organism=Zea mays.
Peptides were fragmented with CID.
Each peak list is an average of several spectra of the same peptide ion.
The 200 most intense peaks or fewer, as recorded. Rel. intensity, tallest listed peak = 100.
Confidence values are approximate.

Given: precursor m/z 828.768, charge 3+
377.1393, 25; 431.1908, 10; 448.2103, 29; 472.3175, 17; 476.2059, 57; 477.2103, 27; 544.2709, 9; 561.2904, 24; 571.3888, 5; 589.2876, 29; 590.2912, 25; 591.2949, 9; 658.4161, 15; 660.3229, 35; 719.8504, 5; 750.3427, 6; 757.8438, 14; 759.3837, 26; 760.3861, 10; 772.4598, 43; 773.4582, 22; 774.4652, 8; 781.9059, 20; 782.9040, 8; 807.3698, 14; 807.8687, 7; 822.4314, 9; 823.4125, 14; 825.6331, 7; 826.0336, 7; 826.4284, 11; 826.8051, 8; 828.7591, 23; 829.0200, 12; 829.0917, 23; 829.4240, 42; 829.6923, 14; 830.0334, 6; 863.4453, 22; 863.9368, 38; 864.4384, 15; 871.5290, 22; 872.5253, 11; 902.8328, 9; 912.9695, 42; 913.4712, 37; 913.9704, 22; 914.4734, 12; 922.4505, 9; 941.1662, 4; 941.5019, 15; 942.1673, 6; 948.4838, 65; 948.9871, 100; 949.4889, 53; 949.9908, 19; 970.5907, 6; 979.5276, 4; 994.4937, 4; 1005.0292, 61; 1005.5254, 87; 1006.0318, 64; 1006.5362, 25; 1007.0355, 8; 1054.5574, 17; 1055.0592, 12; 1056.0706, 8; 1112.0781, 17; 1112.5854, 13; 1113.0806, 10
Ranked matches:
1. GGFDVLAVYHPDNEVVNSVIIAR, probability 99%
Molecular formula: C112H174N30O34 | Theoretical neutral mass: 2483.2809 Da | Bond coverage: 13 of 22
Ions assigned:
948.99,y17^2 M+1
1005.53,y18^2 M+1
948.48,y17^2
1006.03,y18^2 M+2
1005.03,y18^2
476.21,b5
949.49,y17^2 M+2
772.46,y7
912.97,y16^2
829.42,precursor^3 M+2
863.94,y15^2 M+1
913.47,y16^2 M+1
660.32,b7
448.21,a5
589.29,b6
477.21,b5 M+1
759.38,b8
1006.54,y18^2 M+3
377.14,b4
561.29,a6
828.76,precursor^3
829.09,precursor^3 M+1
871.53,y8
773.46,y7 M+1
863.45,y15^2
913.97,y16^2 M+2
781.91,y14^2
949.99,y17^2 M+3
1054.56,y19^2
1112.08,y20^2
472.32,y4
658.42,y6
864.44,y15^2 M+2
807.37,b15^2
757.84,b14^2
1112.59,y20^2 M+1
914.47,y16^2 M+3
1055.06,y19^2 M+1
872.53,y8 M+1
1113.08,y20^2 M+2
760.39,b8 M+1
922.45,b9
774.47,y7 M+2
807.87,b15^2 M+1
970.59,y9
571.39,y5